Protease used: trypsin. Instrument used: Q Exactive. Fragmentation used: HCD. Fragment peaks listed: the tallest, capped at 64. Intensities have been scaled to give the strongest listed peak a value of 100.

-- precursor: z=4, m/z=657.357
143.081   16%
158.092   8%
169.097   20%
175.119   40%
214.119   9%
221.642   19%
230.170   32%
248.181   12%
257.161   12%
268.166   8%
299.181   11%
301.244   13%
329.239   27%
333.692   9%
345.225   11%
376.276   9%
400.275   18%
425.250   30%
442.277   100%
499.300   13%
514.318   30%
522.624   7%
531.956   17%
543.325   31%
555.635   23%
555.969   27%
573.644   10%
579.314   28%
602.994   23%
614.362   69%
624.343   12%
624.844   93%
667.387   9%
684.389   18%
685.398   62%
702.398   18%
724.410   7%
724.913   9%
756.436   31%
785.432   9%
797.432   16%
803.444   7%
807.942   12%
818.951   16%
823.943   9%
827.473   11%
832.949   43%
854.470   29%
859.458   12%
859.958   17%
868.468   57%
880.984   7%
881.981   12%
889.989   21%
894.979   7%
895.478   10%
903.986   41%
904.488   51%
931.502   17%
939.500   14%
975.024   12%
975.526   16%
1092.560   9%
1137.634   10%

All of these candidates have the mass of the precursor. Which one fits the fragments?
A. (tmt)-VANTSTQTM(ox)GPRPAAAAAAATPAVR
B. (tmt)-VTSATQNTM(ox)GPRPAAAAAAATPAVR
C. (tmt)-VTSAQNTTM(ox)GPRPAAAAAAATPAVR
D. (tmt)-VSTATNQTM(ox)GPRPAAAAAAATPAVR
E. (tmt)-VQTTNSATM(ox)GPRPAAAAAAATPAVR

(tmt)-VANTSTQTM(ox)GPRPAAAAAAATPAVR (A).

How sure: 0.90
Fragment matches: 175.119 [y1], 345.225 [y3], 442.277 [y4], 221.642 [y4++], 543.325 [y5], 614.362 [y6], 685.398 [y7], 756.436 [y8], 827.473 [y9], 1137.634 [y13], 724.410 [y16++], 329.239 [b1], 400.275 [b2], 514.318 [b3], 702.398 [b5], 803.444 [b6], 931.502 [b7], 158.092 [y1-NH3], 257.161 [y2-NH3], 425.250 [y4-NH3], 667.387 [y7-H2O], 684.389 [b5-H2O], 785.432 [b6-H2O], 301.244 [a1], 143.081 [internal-AA], 169.097 [internal-PA], 214.119 [internal-AAA], 268.166 [internal-PAV], 230.170 [intact tag], 724.913 [y16++ isotope]